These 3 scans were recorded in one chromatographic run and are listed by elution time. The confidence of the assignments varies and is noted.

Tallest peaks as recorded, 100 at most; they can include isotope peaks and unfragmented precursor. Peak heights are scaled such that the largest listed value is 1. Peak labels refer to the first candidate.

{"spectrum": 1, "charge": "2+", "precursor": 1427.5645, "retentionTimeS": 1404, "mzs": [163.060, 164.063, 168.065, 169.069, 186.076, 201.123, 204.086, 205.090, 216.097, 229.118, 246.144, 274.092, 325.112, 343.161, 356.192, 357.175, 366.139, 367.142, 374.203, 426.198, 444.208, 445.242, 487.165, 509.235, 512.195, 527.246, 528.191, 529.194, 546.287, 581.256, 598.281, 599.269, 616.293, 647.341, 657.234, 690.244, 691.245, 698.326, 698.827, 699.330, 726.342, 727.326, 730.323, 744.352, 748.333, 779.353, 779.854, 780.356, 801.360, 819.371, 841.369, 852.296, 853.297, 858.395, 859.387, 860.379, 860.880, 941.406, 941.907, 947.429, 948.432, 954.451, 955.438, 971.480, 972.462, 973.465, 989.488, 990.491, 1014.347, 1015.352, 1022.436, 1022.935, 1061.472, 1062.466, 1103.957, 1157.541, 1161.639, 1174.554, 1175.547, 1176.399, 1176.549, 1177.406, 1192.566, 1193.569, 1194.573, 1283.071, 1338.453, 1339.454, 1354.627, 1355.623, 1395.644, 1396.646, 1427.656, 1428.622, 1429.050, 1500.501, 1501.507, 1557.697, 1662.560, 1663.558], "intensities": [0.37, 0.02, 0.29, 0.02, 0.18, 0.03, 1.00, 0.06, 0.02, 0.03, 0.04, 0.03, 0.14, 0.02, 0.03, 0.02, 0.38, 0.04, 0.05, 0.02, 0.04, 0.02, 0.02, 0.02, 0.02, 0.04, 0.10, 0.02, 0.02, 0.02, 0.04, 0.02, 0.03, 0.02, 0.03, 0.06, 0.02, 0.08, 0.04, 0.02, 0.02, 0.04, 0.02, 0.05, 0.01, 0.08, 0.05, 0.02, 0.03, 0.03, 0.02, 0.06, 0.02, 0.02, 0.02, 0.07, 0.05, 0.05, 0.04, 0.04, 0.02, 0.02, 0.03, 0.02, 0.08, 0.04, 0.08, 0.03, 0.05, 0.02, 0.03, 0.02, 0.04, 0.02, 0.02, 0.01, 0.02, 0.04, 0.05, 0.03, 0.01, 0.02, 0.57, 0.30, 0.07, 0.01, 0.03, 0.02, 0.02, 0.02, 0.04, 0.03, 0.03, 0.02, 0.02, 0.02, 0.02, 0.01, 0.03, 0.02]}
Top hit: not identified
Observed mass: 2853.114 Da

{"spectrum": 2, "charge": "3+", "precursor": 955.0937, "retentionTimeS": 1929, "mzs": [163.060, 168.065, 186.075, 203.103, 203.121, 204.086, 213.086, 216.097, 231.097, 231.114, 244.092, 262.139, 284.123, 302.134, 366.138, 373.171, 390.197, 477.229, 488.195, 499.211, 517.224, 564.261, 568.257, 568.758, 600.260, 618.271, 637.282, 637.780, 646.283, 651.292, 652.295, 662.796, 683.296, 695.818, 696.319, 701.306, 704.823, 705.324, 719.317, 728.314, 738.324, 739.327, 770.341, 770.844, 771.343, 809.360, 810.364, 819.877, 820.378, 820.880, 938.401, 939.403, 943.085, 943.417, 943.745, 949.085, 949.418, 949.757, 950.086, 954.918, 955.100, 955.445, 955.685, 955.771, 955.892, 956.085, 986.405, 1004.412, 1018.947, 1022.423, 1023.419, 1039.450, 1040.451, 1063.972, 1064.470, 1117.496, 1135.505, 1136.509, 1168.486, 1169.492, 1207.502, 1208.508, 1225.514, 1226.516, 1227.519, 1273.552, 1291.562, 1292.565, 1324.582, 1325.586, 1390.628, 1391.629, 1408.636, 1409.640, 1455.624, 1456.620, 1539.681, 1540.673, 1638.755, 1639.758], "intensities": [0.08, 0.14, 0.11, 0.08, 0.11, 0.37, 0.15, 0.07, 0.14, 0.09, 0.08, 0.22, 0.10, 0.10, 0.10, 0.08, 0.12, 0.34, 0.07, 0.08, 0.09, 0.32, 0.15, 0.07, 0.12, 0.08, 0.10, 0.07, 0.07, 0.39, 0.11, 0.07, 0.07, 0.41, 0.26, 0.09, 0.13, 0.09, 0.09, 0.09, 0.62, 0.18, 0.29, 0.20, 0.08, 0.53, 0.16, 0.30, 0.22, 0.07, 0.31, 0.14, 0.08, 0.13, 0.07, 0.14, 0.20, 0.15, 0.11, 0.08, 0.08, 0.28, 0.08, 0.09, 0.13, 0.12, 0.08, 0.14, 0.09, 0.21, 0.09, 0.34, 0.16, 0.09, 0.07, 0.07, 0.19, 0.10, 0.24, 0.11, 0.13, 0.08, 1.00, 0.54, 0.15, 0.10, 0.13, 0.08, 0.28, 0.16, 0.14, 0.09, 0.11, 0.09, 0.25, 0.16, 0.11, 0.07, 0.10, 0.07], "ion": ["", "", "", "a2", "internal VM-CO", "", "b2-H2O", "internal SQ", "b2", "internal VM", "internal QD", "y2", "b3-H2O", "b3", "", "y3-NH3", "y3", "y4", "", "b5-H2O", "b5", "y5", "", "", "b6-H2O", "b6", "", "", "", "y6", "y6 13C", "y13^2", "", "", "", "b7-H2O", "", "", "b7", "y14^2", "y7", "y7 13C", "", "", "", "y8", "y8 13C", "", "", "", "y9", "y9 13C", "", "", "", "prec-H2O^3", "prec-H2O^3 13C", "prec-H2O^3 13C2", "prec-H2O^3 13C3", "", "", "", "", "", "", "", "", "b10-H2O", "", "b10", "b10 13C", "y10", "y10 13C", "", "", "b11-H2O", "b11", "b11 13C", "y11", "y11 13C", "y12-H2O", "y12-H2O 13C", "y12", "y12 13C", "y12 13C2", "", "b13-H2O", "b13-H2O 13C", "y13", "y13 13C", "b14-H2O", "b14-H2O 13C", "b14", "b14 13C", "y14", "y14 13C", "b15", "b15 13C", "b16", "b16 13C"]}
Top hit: ETASQTTSSEISSVMVGETEASSSSQDK (confident)
Theoretical neutral mass: 2862.2560 Da
Intensity explained: 69%
Observed mass: 2862.259 Da

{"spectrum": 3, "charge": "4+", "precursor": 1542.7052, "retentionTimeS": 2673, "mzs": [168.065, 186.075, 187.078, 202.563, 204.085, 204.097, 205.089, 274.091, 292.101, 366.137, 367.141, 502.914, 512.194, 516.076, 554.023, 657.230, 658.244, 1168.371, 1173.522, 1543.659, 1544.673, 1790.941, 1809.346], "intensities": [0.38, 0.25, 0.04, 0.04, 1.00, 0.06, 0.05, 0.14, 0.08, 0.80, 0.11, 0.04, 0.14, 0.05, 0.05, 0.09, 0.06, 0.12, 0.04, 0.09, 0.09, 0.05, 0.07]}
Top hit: none found
Observed mass: 6166.792 Da

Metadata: The peptides come from proteins digested with trypsin. Method used for fragmentation: HCD.